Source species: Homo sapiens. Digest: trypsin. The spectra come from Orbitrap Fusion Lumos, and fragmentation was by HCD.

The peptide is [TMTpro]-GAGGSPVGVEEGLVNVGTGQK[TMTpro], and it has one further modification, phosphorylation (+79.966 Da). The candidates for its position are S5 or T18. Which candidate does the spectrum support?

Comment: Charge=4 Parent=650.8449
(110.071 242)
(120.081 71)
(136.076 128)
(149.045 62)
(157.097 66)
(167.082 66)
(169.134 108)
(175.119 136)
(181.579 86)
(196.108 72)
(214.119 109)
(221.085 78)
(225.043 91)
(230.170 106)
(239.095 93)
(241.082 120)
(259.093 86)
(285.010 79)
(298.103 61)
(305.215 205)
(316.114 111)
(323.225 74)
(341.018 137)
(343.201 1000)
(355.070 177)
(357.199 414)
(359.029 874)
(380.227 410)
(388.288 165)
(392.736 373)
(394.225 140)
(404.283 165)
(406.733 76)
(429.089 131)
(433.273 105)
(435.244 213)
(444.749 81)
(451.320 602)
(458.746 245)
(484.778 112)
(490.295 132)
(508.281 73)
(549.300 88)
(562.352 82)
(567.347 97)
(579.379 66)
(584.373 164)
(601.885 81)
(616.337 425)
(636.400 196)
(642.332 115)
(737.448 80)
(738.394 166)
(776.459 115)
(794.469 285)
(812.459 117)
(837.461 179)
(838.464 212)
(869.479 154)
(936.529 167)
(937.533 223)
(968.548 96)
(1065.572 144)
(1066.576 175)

The assignment to S5 agrees with y4 at 737.448 and y5 at 794.469, while the assignment to T18 does not. S5 is the site: [TMTpro]-GAGGS[Phospho]PVGVEEGLVNVGTGQK[TMTpro].

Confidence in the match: 99%
Ions assigned: 451.320: y1, 579.379: y2, 636.400: y3, 737.448: y4, 794.469: y5, 433.273: b2, 490.295: b3, 562.352: y2-NH3, 776.459: y5-H2O, 837.461: y14-NH3++, 616.337: b5-H3PO4, 812.459: b7-H3PO4, 869.479: b8-H3PO4, 968.548: b9-H3PO4, 298.103: internal EEG-H2O, 316.114: internal EEG, 305.215: intact tag